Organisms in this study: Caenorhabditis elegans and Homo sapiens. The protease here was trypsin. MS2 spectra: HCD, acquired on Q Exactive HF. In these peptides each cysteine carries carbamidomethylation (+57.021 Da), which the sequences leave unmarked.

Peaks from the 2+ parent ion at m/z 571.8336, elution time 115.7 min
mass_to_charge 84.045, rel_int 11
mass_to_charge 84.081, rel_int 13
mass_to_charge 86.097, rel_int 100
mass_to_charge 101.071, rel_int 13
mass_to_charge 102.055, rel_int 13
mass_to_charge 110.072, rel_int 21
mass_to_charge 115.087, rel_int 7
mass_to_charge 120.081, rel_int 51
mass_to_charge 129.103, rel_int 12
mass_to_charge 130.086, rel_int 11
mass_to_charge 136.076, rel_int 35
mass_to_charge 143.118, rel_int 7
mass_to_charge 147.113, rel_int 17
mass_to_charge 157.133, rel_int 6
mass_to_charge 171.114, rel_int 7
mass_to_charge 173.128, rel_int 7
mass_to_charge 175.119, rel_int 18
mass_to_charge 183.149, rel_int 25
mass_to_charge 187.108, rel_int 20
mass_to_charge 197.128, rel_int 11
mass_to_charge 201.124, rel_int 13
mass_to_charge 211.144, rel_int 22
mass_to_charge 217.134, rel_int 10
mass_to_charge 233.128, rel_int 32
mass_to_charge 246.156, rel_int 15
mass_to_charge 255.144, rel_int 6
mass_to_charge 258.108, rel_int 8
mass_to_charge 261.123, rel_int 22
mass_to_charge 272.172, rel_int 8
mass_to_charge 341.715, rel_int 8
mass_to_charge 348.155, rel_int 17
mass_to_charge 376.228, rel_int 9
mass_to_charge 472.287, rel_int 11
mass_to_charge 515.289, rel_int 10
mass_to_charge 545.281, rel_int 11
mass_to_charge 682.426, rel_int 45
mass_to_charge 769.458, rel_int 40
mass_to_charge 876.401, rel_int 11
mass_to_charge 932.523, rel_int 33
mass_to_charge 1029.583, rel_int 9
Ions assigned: y1 +R (175.119), y2 +P (272.172), y4 +SI (472.287), y6 +PL (682.426), y6++ (341.715), y7 +S (769.458), y8 +Y (932.523), y9 +P (1029.583), y9++ (515.289), b2 +LP (211.144), y2-NH3 (255.144), y7-H2O++ (376.228), a2 (183.149), internal-LS-CO (173.128), internal-LS (201.124), internal-PY-CO (233.128), internal-PY (261.123), internal-PYS (348.155), Imm-L/I (86.097), Imm-Y (136.076)
Ranked matches:
- LPYSPLSIPR [high]
PTMs: none | Elemental formula: C54H87N13O14 | Calculated mass: 1141.6495 Da | Precursor mass error: +2.7 ppm | Source protein: Lipase (lipl-7, O17766) | Species: Caenorhabditis elegans | Residues the ladder does not order: P5-L6, S7-I8